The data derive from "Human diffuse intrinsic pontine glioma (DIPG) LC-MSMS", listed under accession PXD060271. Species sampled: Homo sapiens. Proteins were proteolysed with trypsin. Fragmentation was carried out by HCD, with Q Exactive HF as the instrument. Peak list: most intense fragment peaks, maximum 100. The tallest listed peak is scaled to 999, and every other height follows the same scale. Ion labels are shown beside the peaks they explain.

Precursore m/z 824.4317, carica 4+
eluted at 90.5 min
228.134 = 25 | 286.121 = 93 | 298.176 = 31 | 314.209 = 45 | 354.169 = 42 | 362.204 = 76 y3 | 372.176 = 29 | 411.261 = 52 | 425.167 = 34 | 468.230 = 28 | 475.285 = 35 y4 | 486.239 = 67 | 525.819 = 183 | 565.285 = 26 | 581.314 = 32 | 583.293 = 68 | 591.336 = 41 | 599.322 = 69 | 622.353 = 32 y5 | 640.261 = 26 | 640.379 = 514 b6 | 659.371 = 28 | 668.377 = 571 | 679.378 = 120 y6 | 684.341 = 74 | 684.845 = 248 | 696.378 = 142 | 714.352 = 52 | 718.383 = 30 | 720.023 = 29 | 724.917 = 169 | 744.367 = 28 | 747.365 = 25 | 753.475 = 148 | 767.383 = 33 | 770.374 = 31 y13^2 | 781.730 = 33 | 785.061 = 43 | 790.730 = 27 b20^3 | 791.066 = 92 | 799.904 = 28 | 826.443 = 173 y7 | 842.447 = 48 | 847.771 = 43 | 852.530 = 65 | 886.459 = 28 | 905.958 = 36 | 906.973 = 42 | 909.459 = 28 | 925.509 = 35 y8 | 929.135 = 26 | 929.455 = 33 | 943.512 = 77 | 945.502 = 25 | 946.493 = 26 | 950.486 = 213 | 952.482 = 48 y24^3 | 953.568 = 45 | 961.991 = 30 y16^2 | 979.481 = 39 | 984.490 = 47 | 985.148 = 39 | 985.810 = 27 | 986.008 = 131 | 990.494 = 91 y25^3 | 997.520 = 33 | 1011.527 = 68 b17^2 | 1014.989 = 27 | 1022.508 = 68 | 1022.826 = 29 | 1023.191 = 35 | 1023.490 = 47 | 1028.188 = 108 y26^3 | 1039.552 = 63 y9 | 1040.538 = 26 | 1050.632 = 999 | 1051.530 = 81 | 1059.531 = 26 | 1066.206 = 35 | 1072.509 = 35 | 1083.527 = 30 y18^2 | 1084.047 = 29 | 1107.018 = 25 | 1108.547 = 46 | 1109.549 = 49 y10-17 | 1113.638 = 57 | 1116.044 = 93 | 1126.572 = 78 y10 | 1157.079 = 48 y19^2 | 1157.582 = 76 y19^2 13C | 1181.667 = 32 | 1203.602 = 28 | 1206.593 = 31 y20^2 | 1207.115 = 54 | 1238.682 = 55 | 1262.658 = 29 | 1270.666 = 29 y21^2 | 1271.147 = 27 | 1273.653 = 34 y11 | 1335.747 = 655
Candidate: VLLNAEDKVFNEIRNEHFSNVFGFLSQK
Posterior probability: 0.99
Modified residues: none; Formula: C150H228N40O44; Monoisotopic mass: 3293.6833 Da; Error: +4.4 ppm; Bond coverage: 19 of 27; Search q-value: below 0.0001; Organism: Homo sapiens; Observed mass: 3293.698 Da